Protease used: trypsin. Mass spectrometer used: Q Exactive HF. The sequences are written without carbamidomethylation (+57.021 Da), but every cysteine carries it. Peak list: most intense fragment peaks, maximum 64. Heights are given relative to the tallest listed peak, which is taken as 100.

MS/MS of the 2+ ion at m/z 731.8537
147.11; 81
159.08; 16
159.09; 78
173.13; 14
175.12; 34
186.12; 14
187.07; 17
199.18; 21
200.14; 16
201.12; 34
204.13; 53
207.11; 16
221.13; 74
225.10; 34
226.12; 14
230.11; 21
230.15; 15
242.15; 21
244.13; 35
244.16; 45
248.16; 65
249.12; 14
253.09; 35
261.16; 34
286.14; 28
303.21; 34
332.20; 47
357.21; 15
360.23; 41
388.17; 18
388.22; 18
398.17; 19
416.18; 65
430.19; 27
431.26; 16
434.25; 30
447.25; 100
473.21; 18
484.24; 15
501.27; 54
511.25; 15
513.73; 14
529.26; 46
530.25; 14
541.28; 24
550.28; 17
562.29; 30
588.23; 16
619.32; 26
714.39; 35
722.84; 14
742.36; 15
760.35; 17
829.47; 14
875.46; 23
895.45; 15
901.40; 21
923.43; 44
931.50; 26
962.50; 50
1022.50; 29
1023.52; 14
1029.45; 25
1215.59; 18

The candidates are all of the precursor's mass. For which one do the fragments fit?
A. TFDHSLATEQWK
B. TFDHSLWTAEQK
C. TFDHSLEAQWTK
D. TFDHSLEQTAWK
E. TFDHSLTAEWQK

C, that is, TFDHSLEAQWTK. Match counts for b and y ions: 5 for A, 6 for B, 10 for C, 5 for D and 5 for E.

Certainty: high, 99%
Peaks accounted for: 147.11 y1 | 159.09 imm(W) | 221.13 a2 | 230.15 y2-H2O | 248.16 y2 | 249.12 b2 | 434.25 y3 | 541.28 y9-H2O++ | 550.28 y9++ | 562.29 y4 | 722.84 prec-H2O++ | 875.46 y7 | 901.40 b8 | 962.50 y8 | 1029.45 b9